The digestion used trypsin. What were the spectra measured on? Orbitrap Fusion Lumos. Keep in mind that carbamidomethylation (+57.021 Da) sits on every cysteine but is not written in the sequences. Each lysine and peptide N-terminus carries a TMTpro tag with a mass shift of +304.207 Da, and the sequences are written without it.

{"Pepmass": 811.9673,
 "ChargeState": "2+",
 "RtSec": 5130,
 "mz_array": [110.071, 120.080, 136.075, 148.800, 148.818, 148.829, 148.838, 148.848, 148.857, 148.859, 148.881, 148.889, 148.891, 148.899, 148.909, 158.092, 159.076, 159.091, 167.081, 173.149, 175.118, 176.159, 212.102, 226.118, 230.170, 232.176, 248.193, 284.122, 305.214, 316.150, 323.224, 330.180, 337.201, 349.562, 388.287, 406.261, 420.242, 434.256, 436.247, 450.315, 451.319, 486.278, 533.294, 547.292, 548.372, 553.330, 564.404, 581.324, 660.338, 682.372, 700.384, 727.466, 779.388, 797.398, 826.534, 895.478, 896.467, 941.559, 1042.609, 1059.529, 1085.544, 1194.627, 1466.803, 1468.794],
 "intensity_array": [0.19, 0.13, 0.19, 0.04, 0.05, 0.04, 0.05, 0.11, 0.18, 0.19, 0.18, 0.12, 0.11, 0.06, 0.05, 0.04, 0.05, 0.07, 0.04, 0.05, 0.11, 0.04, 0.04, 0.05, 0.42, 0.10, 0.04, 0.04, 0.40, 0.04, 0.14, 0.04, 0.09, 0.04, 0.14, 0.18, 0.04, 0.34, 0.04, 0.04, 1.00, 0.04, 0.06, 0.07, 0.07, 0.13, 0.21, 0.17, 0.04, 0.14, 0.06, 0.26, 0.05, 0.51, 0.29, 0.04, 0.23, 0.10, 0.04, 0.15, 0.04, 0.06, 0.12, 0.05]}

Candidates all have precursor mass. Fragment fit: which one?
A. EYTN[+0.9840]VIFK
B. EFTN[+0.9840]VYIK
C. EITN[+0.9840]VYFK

B fits best.

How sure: confident
Peak assignments: 451.32 y1 | 564.40 y2 | 727.47 y3 | 826.53 y4 | 941.56 y5 | 1042.61 y6 | 434.26 b1 | 581.32 b2 | 682.37 b3 | 797.40 b4 | 896.47 b5 | 1059.53 b6 | 779.39 b4-18 | 406.26 a1 | 553.33 a2 | 316.15 internal TN[+0.9840]V | 120.08 imm. F | 136.08 imm. Y | 305.21 cleaved tag